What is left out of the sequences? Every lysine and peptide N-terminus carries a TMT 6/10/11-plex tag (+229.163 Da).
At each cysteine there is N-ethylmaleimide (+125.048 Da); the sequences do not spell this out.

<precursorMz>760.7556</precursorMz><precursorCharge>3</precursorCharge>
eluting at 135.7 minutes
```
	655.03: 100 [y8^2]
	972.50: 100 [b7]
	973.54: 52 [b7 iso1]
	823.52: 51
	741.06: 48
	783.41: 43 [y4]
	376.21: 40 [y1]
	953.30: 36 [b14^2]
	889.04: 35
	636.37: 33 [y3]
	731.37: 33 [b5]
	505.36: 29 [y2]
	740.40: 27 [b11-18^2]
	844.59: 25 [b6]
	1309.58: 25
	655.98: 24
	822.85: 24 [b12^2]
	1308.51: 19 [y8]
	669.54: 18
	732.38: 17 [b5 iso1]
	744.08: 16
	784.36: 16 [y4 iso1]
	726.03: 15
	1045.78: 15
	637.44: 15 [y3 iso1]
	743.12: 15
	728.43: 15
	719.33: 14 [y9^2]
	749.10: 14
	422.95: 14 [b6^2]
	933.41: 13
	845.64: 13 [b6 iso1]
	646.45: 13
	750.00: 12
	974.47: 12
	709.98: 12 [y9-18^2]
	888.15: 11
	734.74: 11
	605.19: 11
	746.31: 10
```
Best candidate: SITTVLQPCSLFMEK
Confidence in the match: very high
Lower-ranked matches: none in contention
Mods: only the fixed ones | Elemental formula: C97[13C]8H172N20[15N]2O29S2 | Theoretical neutral mass: 2279.2311 Da | Protein match: Intermembrane lipid transfer protein VPS13C (Vps13c, Q8BX70) | Organism: Mus musculus | Measured neutral mass: 2279.245 Da | Order not shown by the fragments: S1-V5, P8-L11

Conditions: The sample is from Mus musculus. The proteins were cleaved with trypsin. Instrument: LTQ Orbitrap Velos (fragmentation by CID). Low-resolution MS/MS; allow 0.5 m/z on fragment masses.